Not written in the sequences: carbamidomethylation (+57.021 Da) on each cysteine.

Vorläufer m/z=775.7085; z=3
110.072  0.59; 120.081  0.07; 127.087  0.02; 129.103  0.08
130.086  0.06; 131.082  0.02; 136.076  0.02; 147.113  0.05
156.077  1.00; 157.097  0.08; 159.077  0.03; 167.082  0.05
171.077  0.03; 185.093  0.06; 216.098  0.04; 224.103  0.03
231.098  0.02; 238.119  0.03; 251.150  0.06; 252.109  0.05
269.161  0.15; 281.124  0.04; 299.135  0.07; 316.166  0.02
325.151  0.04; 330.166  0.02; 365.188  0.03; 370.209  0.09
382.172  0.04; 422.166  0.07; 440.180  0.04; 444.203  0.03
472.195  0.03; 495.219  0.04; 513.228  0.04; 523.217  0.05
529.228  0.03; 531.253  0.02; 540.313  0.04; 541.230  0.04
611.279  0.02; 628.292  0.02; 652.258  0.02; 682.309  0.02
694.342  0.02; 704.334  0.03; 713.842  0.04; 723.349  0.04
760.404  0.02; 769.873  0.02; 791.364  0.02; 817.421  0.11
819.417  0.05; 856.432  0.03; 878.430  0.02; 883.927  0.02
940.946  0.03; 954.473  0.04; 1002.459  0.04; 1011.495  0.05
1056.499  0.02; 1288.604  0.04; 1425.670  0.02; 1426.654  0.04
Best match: TGPSNTEVIHNYGHGGYGLTIH isolated at M+1, probability 90%
Mods: none
Elemental formula: C102H150N30O33
Intensity explained: 75%
Bond coverage: 14 of 21
Protein: D-amino-acid oxidase (DAO, P14920)
Location: 298-319
Precursor neutral mass: 2324.104 Da (M+1 peak)
Ions assigned: 156.077: y1, 110.072: imm(H), 269.161: y2, 817.421: y8, 370.209: y3, 157.097: internal-PS-CO, 299.135: internal-PSN, 185.093: internal-PS, 251.150: y2-H2O, 1011.495: y10, 252.109: internal-HN, 167.082: internal-PS-H2O, 819.417: y15 2+, 325.151: b4-H2O, 216.098: internal-NT, 1288.604: y12, 440.180: b5-NH3, 541.230: b6-NH3, 281.124: internal-PSN-H2O, 540.313: y5, 954.473: y9, 529.228: internal-PSNTE, 472.195: internal-HNYG, 159.077: b2, 238.119: b3-H2O, 704.334: y13-H2O 2+, 769.873: y14 2+, 231.098: internal-TE, 1425.670: y13, 136.076: imm(Y), 760.404: y7, 883.927: y16 2+, 330.166: internal-TEV, 131.082: a2, 628.292: internal-PSNTEV

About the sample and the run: Sample from Homo sapiens. Precursors were fragmented using HCD.